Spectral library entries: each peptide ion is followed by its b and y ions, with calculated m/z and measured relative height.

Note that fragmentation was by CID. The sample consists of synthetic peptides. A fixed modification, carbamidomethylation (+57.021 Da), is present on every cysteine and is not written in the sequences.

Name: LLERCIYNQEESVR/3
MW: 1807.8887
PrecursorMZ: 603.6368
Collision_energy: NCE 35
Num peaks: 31
175.119 1 y1
227.175 8 b2
274.187 4 y2
310.156 2 y5++
336.679 2 b5++
356.218 4 b3
361.219 19 y3
374.185 7 y6++
393.221 14 b6++
431.207 22 y7++
474.752 27 b7++
490.262 59 y4
512.319 18 b4
531.774 33 b8++
569.280 2 y9++
595.803 49 b9++
619.305 71 y5
649.296 3 y10++
660.324 47 b10++
672.350 6 b5
724.846 17 b11++
727.346 12 y11++
747.363 32 y6
768.362 4 b12++
785.434 34 b6
791.868 100 y12++
848.410 10 y13++
861.406 46 y7
948.497 25 b7
1024.469 13 y8
1062.540 8 b8

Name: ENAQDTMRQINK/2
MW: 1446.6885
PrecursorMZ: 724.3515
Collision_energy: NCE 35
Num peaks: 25
244.093 10 b2
261.156 21 y2
315.130 7 b3
374.240 7 y3
443.188 7 b4
445.747 10 y7++
502.298 7 y4
537.735 7 b9++
558.215 10 b5
567.290 14 y9++
594.277 10 b10++
602.809 45 y10++
651.299 21 b11++
658.399 21 y5
659.263 100 b6
789.440 17 y6
790.304 7 b7
890.488 72 y7
946.405 17 b8
1005.515 34 y8
1074.463 17 b9
1133.573 10 y9
1187.547 72 b10
1204.610 7 y10
1301.590 28 b11

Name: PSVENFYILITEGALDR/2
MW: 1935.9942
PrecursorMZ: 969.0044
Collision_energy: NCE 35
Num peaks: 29
403.230 3 y3
413.203 10 b4
474.267 4 y4
527.246 6 b5
531.289 24 y5
660.331 18 y6
674.314 12 b6
705.885 1 y12++
761.379 97 y7
762.906 11 y13++
837.378 11 b7
874.463 67 y8
876.962 4 y15++
950.462 24 b8
987.547 100 y9
1063.546 26 b9
1100.631 59 y10
1176.630 27 b10
1263.694 80 y11
1277.678 7 b11
1406.720 4 b12
1410.763 22 y12
1463.742 3 b13
1524.806 24 y13
1534.779 3 b14
1647.863 2 b15
1653.848 11 y14
1752.917 3 y15
1762.890 4 b16

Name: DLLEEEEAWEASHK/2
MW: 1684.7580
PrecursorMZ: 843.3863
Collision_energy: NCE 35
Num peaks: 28
284.172 5 y2
342.202 14 b3
371.204 15 y3
442.241 25 y4
471.245 13 b4
479.225 1 y8++
543.746 5 y9++
571.283 45 y5
600.288 12 b5
608.267 12 y10++
672.789 38 y11++
729.330 100 b6
757.363 82 y6
770.334 15 b13++
785.873 32 y13++
828.400 81 y7
858.373 11 b7
929.410 36 b8
957.442 65 y8
1086.485 85 y9
1115.489 29 b9
1215.528 93 y10
1244.532 18 b10
1315.569 12 b11
1344.570 55 y11
1402.601 7 b12
1457.654 10 y12
1539.660 9 b13

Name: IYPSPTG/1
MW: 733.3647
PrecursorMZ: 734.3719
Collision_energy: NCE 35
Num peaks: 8
274.140 22 y3
277.155 2 b2
361.172 2 y4
458.225 100 y5
461.239 4 b4
558.292 1 b5
621.288 3 y6
659.340 2 b6

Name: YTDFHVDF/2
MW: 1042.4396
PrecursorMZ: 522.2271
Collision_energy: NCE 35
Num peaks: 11
166.086 10 y1
265.118 30 b2
281.113 13 y2
380.182 7 y3
439.688 25 b7++
440.695 2 y7++
664.309 16 y5
763.341 16 b6
779.336 100 y6
878.368 30 b7
880.384 21 y7

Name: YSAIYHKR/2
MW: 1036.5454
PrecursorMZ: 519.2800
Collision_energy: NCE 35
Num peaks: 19
175.119 16 y1
251.103 7 b2
302.172 7 y4++
303.214 16 y2
322.140 17 b3
358.714 11 y5++
368.177 3 b6++
394.232 73 y6++
432.224 5 b7++
435.224 12 b4
437.748 77 y7++
440.273 56 y3
598.287 8 b5
603.336 100 y4
716.420 27 y5
735.346 16 b6
787.457 35 y6
863.441 27 b7
874.489 4 y7

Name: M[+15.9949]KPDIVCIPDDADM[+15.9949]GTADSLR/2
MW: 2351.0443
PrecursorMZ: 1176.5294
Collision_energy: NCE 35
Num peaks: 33
375.235 10 y3
488.217 5 b4
490.262 2 y4
561.299 3 y5
584.251 2 y11++
601.301 4 b5
641.764 1 y12++
700.370 11 b6
719.368 4 y7
826.848 2 y15++
860.400 4 b7
866.404 29 y8
973.485 44 b8
981.431 4 y9
989.416 5 b18++
990.438 2 y18++
1038.964 27 y19++
1052.468 36 y10
1070.537 1 b9
1167.495 15 y11
1185.564 5 b10
1282.522 4 y12
1300.591 22 b11
1371.628 2 b12
1379.574 100 y13
1486.655 19 b13
1492.658 12 y14
1633.691 1 b14
1652.689 19 y15
1751.757 13 y16
1864.842 6 y17
1977.824 7 b18
1979.869 4 y18

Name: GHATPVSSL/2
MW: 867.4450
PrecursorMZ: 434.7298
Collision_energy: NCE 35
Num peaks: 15
132.102 14 y1
195.088 2 b2
219.134 51 y2
266.125 3 b3
282.150 3 b6++
306.166 55 y3
325.666 3 b7++
367.172 27 b4
369.182 41 b8++
406.219 2 y8++
502.287 28 y5
563.294 100 b6
603.335 3 y6
650.326 78 b7
737.358 67 b8

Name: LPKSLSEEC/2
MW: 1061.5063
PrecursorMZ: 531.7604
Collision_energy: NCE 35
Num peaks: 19
179.048 23 y1
211.144 4 b2
308.091 10 y2
313.697 8 b6++
339.239 13 b3
426.271 6 b4
426.692 2 y7++
437.134 4 y3
442.740 6 b8++
475.218 100 y8++
524.166 10 y4
539.355 12 b5
626.387 10 b6
637.250 3 y5
724.282 8 y6
755.430 25 b7
852.377 19 y7
884.472 68 b8
949.430 17 y8

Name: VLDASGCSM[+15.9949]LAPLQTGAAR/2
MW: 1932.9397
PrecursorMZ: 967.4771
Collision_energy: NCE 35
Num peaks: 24
374.215 2 y4
475.262 6 y5
603.321 6 y6
703.308 1 b7
768.369 2 y15++
790.340 1 b8
803.887 3 y16++
813.458 100 y8
861.401 4 y17++
884.495 23 y9
937.375 3 b9
997.579 6 y10
1050.459 12 b10
1121.497 43 b11
1144.614 3 y11
1231.646 5 y12
1331.633 5 b13
1391.677 2 y13
1448.698 5 y14
1459.692 4 b14
1535.730 2 y15
1560.740 2 b15
1688.798 1 b17
1759.835 2 b18

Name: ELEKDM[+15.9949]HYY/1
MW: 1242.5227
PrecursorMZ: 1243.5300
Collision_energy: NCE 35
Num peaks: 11
482.203 6 y3
500.271 1 b4
615.298 3 b5
629.239 15 y4
744.266 23 y5
762.334 7 b6
872.361 27 y6
899.393 28 b7
1001.403 11 y7
1062.456 100 b8
1114.487 12 y8

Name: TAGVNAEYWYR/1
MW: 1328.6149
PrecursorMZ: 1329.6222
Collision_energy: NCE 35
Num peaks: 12
524.262 2 y3
643.305 2 b7
687.325 100 y4
806.368 4 b8
816.367 6 y5
887.405 18 y6
992.447 8 b9
1001.448 4 y7
1100.516 4 y8
1155.510 12 b10
1157.537 22 y9
1228.575 11 y10

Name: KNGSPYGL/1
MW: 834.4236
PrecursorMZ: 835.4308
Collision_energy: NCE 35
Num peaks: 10
300.167 4 b3
352.187 25 y3
387.199 16 b4
449.239 100 y4
484.251 3 b5
536.271 14 y5
593.293 9 y6
647.315 17 b6
704.336 25 b7
707.336 16 y7